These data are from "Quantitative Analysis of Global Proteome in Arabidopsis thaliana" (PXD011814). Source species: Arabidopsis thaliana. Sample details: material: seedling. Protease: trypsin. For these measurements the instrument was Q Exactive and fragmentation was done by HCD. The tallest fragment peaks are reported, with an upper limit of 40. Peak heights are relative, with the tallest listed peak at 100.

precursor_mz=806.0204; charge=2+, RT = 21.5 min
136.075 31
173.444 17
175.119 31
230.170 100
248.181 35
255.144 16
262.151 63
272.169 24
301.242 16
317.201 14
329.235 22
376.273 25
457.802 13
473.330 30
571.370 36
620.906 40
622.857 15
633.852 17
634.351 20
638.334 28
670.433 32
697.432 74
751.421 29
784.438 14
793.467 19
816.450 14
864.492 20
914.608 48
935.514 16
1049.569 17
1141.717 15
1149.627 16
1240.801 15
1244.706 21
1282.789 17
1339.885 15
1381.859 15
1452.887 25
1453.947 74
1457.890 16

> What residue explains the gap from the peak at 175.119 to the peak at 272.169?
The distance between the peaks is 97.050, which fits the residue mass of proline (P), 97.053.

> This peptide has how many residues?
A total of 10 residues.

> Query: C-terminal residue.
R, that is, arginine.

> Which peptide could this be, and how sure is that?
[TMT6plex]-VIK[TMT6plex]DVQVVPR 0.99

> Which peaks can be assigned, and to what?
175.119: y1 | 272.169: y2 | 697.432: y6 | 1282.789: y9 | 329.235: b1 | 914.608: b4 | 1141.717: b6 | 571.370: b6²⁺ | 1240.801: b7 | 620.906: b7²⁺ | 1339.885: b8 | 670.433: b8²⁺ | 255.144: y2-NH3 | 301.242: a1 | 230.170: tag ion